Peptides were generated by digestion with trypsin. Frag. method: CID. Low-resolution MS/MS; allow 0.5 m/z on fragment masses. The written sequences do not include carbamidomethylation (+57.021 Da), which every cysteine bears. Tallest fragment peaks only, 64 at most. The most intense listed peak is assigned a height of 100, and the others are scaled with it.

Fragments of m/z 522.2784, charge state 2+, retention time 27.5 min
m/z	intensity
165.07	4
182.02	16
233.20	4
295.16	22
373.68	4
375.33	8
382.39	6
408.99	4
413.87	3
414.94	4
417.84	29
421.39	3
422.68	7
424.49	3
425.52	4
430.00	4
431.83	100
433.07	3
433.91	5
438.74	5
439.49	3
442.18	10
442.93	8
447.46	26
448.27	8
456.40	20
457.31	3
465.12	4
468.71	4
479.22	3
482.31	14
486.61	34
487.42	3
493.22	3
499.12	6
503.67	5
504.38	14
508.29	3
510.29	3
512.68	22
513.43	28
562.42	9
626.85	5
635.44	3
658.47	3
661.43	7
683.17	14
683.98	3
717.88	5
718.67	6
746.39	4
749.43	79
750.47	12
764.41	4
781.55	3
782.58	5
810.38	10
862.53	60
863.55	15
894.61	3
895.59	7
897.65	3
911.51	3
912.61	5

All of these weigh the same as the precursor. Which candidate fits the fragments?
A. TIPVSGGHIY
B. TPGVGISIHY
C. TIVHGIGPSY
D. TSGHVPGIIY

The answer is D. The matched b and y ions number 7 for A, 3 for B, 5 for C and 10 for D.

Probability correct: 98%
Peak identities:
182.02: y1
295.16: y2
562.42: y5
661.43: y6
482.31: b5
749.43: b8
375.33: b8(2+)
862.53: b9
431.83: b9(2+)
513.43: p-H2O(2+)
750.47: b8 13C
863.55: b9 13C